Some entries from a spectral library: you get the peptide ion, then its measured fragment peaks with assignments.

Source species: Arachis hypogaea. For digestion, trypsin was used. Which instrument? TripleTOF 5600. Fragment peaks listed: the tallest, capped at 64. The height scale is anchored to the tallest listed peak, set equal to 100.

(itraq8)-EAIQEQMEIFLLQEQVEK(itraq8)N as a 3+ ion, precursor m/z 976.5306
> 201.1867: 31
> 219.1929: 39
> 253.0797: 89
> 255.0878: 100
> 258.1125: 21
> 261.0908: 16
> 314.1680: 17
> 352.1471: 44
> 354.1580: 91
> 386.1778: 20
> 423.1783: 26
> 425.1949: 46
> 434.2505: 39 b1
> 434.2714: 20
> 451.3152: 51
> 505.2930: 35 b2
> 522.3437: 17
> 522.3651: 18
> 552.2189: 23
> 552.2387: 32
> 554.2171: 24
> 554.2365: 77
> 565.3607: 38 y2
> 618.3692: 48 b3
> 618.3901: 25
> 632.3123: 79
> 665.3173: 18
> 667.3196: 27
> 694.3995: 38 y3
> 694.4166: 20
> 746.4084: 22
> 746.4432: 43 b4
> 793.4503: 17
> 793.4786: 32 y4
> 875.4630: 25
> 875.4882: 18 b5
> 921.5303: 25 y5
> 1003.5181: 88
> 1003.5370: 39 b6
> 1003.5638: 25
> 1050.5583: 30
> 1050.5875: 27 y6
> 1117.5824: 16
> 1123.5970: 20
> 1124.5870: 42
> 1124.6230: 90
> 1124.6536: 60
> 1125.6079: 17
> 1125.6404: 19
> 1134.5673: 62 b7
> 1161.5844: 21 y7-NH3
> 1178.6168: 34 y7
> 1263.5857: 52
> 1263.6093: 53 b8
> 1263.6326: 59
> 1287.6569: 31
> 1287.7024: 22
> 1291.7080: 18 y8
> 1376.6825: 45
> 1376.7090: 20 b9
> 1376.7242: 35
> 1376.7327: 19
> 1523.7925: 16 b10
> 1952.0822: 27
Estimated confidence: near certain, 99%

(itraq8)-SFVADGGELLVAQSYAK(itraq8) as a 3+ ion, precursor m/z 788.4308
> 136.0762: 10 imm. Y
> 138.0350: 7
> 141.0977: 10
> 143.0979: 7
> 147.1108: 10
> 159.0906: 19
> 159.0982: 7
> 163.1020: 8
> 188.1082: 8
> 191.1056: 12
> 201.1793: 20
> 219.1932: 23
> 221.1956: 7
> 233.1327: 7
> 255.0848: 9
> 257.0930: 14
> 259.0910: 23
> 269.1280: 7
> 301.1320: 10
> 305.2141: 13
> 392.2432: 8 b1
> 402.1786: 7
> 419.2633: 7
> 451.3131: 47 y1
> 522.3519: 19 y2
> 522.3723: 8
> 539.3088: 8 b2
> 589.3579: 12
> 590.8065: 9
> 638.3708: 19 b3
> 647.3558: 10
> 685.3906: 11
> 685.4153: 17 y3
> 709.4119: 7 b4
> 772.4335: 22 y4
> 773.4634: 7
> 824.4415: 14 b5
> 824.4665: 12
> 845.4216: 13
> 881.4683: 7 b6
> 900.4912: 14 y5
> 900.5452: 8
> 918.5395: 11
> 938.4833: 8 b7
> 939.5219: 11
> 971.5251: 12
> 971.5533: 10 y6
> 1039.5480: 8
> 1067.4740: 12
> 1067.5165: 100 b8
> 1067.5592: 12
> 1071.6307: 7
> 1180.5692: 12
> 1180.5930: 34
> 1180.6235: 37 b9
> 1180.6722: 10
> 1293.6503: 10
> 1293.7091: 21 b10
> 1294.6812: 10
> 1319.7629: 10
> 1575.8132: 11
> 1575.9327: 27
> 1576.8552: 11
> 1577.8909: 8
Estimated confidence: near certain, 99%